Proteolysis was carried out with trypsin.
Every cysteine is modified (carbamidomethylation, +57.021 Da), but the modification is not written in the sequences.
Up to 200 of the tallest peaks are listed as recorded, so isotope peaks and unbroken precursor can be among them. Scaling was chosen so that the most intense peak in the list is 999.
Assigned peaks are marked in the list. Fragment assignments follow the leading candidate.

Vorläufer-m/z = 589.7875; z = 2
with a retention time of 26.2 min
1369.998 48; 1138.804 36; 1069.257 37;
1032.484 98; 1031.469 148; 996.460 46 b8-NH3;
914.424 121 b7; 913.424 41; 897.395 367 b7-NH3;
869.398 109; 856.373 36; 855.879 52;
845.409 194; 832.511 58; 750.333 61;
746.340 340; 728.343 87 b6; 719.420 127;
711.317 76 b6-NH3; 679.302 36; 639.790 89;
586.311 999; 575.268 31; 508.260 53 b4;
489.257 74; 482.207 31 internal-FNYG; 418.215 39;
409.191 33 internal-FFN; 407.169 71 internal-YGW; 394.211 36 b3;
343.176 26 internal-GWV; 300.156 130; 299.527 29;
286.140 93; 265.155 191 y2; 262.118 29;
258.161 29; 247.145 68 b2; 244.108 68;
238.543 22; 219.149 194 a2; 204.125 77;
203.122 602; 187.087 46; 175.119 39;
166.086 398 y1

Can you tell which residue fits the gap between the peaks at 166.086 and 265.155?
The gap equals 99.069 and corresponds to valine (V), which has a residue mass of 99.068.

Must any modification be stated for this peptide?
Negative.

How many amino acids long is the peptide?
It contains 9 residues.

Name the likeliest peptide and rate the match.
VFFNYGWVF, confident, 99%

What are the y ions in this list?
y1 and y2.